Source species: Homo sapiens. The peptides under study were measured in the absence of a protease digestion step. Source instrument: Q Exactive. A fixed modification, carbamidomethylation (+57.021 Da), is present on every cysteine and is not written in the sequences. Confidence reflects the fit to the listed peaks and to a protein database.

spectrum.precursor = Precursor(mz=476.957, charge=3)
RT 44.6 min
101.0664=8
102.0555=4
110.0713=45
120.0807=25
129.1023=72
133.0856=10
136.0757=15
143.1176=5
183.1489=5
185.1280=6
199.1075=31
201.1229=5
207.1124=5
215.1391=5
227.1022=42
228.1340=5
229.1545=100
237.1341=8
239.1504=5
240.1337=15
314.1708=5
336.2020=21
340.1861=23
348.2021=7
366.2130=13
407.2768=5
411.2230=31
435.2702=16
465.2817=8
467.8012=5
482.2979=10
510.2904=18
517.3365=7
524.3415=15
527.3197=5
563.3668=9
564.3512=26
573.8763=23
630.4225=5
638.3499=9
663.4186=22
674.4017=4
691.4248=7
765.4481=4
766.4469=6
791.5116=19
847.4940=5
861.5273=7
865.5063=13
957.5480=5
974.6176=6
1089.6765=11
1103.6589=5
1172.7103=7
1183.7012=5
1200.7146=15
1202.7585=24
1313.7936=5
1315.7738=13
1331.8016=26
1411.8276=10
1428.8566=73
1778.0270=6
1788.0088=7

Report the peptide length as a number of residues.
13 residues in total.

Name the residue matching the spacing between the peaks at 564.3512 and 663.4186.
Difference 99.0674, in line with valine (V) (residue mass 99.0684).

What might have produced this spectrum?
PELAVQKVVVHPL (99%)

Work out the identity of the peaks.
102.0555 E immonium
110.0713 H immonium
185.1280 internal LA
199.1075 a2
227.1022 b2
228.1340 internal VQ
229.1545 y2
237.1341 internal VH
314.1708 internal ELA
336.2020 internal VVH
340.1861 b3
348.2021 y3-H2O
366.2130 y3
411.2230 b4
435.2702 internal VVVH
465.2817 y4
482.2979 a5
510.2904 b5
564.3512 y5
638.3499 b6
663.4186 y6
766.4469 b7
791.5116 y7
865.5063 b8
1089.6765 y10
1172.7103 a11
1200.7146 b11
1202.7585 y11
1313.7936 y12-H2O
1331.8016 y12
1428.8566 parent

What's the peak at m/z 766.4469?
That's b7 at m/z 766.4469, in other words the first 7 residues (PELAVQK), charge 1+.

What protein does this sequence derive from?
26S proteasome non-ATPase regulatory subunit 7 (PSMD7, P51665), residues 2 to 14.

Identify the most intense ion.
You are looking at y2 at m/z 229.1545, which corresponds to the last 2 residues (PL), charge 1+.

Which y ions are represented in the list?
y2, y3, y4, y5, y6, y7, y10, y11 and y12.